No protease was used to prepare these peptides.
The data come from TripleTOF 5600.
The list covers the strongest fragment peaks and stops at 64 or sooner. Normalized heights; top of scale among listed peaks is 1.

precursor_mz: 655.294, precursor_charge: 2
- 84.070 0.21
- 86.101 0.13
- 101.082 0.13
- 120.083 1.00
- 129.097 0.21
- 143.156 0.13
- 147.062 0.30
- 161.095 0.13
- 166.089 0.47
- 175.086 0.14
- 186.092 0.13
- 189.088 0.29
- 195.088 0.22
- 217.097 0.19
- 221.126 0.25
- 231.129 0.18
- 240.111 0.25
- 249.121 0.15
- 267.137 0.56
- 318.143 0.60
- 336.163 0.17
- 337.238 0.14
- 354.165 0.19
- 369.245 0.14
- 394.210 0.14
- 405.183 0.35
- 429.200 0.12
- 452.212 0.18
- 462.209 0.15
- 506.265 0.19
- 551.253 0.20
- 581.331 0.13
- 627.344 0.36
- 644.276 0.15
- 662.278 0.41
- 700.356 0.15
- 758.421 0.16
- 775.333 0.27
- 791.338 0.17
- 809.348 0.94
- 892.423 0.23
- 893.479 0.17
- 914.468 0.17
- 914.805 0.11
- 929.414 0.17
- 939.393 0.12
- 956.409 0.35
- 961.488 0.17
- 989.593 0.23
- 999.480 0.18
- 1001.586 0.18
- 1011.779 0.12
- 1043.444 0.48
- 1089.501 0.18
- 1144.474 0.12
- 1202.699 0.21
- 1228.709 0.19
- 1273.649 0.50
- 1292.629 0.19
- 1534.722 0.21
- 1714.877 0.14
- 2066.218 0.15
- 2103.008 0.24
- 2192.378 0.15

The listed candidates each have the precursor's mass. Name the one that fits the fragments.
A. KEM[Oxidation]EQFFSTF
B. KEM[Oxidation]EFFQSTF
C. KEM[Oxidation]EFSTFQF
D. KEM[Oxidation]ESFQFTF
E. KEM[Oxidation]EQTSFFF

It's A: KEM[Oxidation]EQFFSTF. The b and y ions that match come to 8 for A, 6 for B, 2 for C, 4 for D and 3 for E.

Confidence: 0.99
Assignments: 166.09 y1 | 267.14 y2 | 354.17 y3 | 405.18 b3 | 662.28 b5 | 809.35 b6 | 956.41 b7 | 1043.44 b8 | 249.12 y2-H2O | 644.28 b5-H2O | 791.34 b6-H2O | 892.42 b7-CH4SO | 939.39 b7-NH3 | 120.08 imm(F)